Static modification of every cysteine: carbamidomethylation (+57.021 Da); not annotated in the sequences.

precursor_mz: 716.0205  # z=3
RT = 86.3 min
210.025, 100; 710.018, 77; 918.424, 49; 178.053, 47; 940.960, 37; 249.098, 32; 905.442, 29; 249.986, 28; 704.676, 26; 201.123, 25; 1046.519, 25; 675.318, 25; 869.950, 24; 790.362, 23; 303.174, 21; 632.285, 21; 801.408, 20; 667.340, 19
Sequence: QHAAHALEELKQDEELER (strong)
PTMs: none
Elemental formula: C90H144N28O33
Monoisotopic mass: 2145.0451 Da
Mass error: -2.5 ppm
Observed mass: 2145.040 Da
Residues the ladder does not order: Q1-H2, A6-L10, E14-R18
Ion assignments: [(710.018, "parent-H2O+++"), (918.424, "y7+"), (940.960, "y16++"), (249.098, "b2-NH3+"), (905.442, "y15++"), (1046.519, "y8+"), (675.318, "y5+"), (869.950, "y14++"), (790.362, "y6+"), (801.408, "y13++")]

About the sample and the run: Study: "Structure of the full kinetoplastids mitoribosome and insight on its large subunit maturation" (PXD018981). The study's record names Leishmania tarentolae and Trypanosoma cruzi cruzi. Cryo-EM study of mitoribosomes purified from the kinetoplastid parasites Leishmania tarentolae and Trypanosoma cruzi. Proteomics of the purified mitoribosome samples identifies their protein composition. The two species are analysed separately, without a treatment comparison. The digestion used trypsin. Recorded on Q Exactive.